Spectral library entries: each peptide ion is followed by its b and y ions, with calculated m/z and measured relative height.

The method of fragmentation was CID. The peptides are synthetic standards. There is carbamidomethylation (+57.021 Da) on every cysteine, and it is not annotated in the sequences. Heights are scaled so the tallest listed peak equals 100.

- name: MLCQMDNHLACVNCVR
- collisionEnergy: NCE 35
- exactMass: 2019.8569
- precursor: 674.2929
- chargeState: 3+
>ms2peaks
217.613	7 <y3(2+)>
245.132	5 <b2>
404.184	3 <y6(2+)>
405.162	7 <b3>
434.218	2 <y3>
439.702	1 <y7(2+)>
496.244	2 <y8(2+)>
515.699	2 <b8(2+)>
533.221	3 <b4>
548.261	10 <y4>
564.774	4 <y9(2+)>
572.241	5 <b9(2+)>
607.759	5 <b10(2+)>
621.795	14 <y10(2+)>
647.329	10 <y5>
664.262	4 <b5>
679.309	2 <y11(2+)>
737.309	3 <b12(2+)>
744.829	22 <y12(2+)>
779.288	3 <b6>
794.330	2 <b13(2+)>
807.360	14 <y6>
808.858	21 <y13(2+)>
874.346	2 <b14(2+)>
878.397	14 <y7>
888.873	100 <y14(2+)>
923.880	1 <b15(2+)>
945.416	16 <y15(2+)>
991.481	4 <y8>
1030.390	1 <b8>
1214.511	2 <b10>

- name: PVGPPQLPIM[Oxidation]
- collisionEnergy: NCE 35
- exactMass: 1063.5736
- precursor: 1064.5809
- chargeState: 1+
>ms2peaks
376.190	6 <y3>
448.255	2 <b5>
489.274	6 <y4>
576.314	10 <b6>
689.398	100 <b7>
714.385	4 <y6>
786.451	4 <b8>
811.438	36 <y7>
868.460	36 <y8>
899.535	35 <b9>
967.528	1 <y9>

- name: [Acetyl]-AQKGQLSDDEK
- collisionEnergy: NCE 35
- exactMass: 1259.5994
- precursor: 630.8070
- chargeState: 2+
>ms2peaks
242.114	9 <b2>
276.155	29 <y2>
297.124	1 <y5(2+)>
370.208	2 <b3>
391.182	16 <y3>
427.230	5 <b4>
506.209	5 <y4>
510.254	18 <y9(2+)>
555.289	10 <b5>
557.754	3 <b10(2+)>
574.283	6 <y10(2+)>
593.241	26 <y5>
668.373	6 <b6>
706.325	19 <y6>
755.405	1 <b7>
834.384	6 <y7>
870.432	16 <b8>
891.405	100 <y8>
985.458	60 <b9>
1019.500	17 <y9>
1114.501	4 <b10>

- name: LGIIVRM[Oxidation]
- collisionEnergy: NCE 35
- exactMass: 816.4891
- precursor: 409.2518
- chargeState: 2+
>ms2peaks
166.053	29 <y1>
284.197	21 <b3>
322.154	17 <y2>
324.199	8 <y5(2+)>
352.710	12 <y6(2+)>
397.281	50 <b4>
421.223	100 <y3>
496.349	8 <b5>
534.307	12 <y4>
652.450	21 <b6>
704.412	12 <y6>

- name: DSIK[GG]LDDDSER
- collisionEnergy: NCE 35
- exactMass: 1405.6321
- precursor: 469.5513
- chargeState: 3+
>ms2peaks
175.119	12 <y1>
203.066	13 <b2>
253.614	1 <y4(2+)>
279.648	1 <b4(2+)>
304.162	6 <y2>
311.127	7 <y5(2+)>
316.150	7 <b3>
336.190	3 <b5(2+)>
368.641	18 <y6(2+)>
391.194	14 <y3>
393.703	7 <b6(2+)>
425.183	49 <y7(2+)>
451.217	38 <b7(2+)>
506.221	14 <y4>
508.730	8 <b8(2+)>
546.252	92 <y8(2+)>
552.246	3 <b9(2+)>
558.288	14 <b4>
602.794	100 <y9(2+)>
616.768	3 <b10(2+)>
621.247	18 <y5>
646.310	15 <y10(2+)>
671.372	6 <b5>
736.274	11 <y6>
786.399	2 <b6>
849.358	1 <y7>

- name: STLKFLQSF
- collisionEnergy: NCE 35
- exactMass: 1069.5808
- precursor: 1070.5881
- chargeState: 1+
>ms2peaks
381.177	2 <y3>
430.266	14 <b4>
577.334	67 <b5>
641.329	6 <y5>
690.419	93 <b6>
769.424	36 <y6>
818.477	100 <b7>
882.508	23 <y7>
905.509	82 <b8>
983.556	2 <y8>

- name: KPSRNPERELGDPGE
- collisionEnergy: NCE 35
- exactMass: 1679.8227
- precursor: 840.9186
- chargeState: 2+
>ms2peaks
690.355	100 <b12(2+)>
728.345	1 <y13(2+)>
776.871	1 <y14(2+)>
809.426	1 <b7>

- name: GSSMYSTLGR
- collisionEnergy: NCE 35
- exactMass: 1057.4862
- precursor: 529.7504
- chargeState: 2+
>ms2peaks
175.119	4 <y1>
232.093	32 <b3>
267.156	2 <y5(2+)>
345.224	35 <y3>
348.687	1 <y6(2+)>
363.133	15 <b4>
414.208	5 <y7(2+)>
446.272	25 <y4>
457.724	32 <y8(2+)>
501.240	3 <y9(2+)>
613.229	13 <b6>
696.367	100 <y6>
714.276	5 <b7>
827.360	34 <b8>
884.382	8 <b9>
914.440	9 <y8>

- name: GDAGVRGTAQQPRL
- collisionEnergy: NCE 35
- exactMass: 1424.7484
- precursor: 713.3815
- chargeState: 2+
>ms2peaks
385.256	1 <y3>
627.357	100 <y12(2+)>
647.834	3 <b13(2+)>
870.479	4 <y8>
1041.507	3 <b11>